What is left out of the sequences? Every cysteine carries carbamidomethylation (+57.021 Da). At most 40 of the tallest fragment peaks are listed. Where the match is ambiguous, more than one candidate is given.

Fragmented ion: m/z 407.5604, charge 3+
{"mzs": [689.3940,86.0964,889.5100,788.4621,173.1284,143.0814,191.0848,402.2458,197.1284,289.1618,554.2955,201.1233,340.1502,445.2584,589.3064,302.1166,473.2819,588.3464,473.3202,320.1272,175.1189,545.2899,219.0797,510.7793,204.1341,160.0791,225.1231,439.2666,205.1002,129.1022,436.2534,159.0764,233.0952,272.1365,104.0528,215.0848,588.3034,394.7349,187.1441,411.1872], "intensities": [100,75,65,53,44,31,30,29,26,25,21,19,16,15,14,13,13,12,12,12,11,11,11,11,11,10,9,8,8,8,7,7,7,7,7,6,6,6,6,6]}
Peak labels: none made
Likeliest peptide: not identified
Observed mass: 1219.659 Da

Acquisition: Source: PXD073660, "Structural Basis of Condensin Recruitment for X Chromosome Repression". The sample derives from Caenorhabditis elegans. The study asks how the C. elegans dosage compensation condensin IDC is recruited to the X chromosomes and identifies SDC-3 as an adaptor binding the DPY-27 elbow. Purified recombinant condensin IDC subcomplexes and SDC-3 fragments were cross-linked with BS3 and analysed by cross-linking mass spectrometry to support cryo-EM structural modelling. Recombinant proteins cross-linked with 0.5 mM BS3, cross-linked bands excised from SDS-PAGE, in-gel trypsin digest; Vanquish Neo with 50 cm µPAC Neo column, 60 min gradient; Orbitrap Ascend DDA, stepped HCD. Protein digestion was performed with trypsin. Instrument for these spectra: Orbitrap Ascend.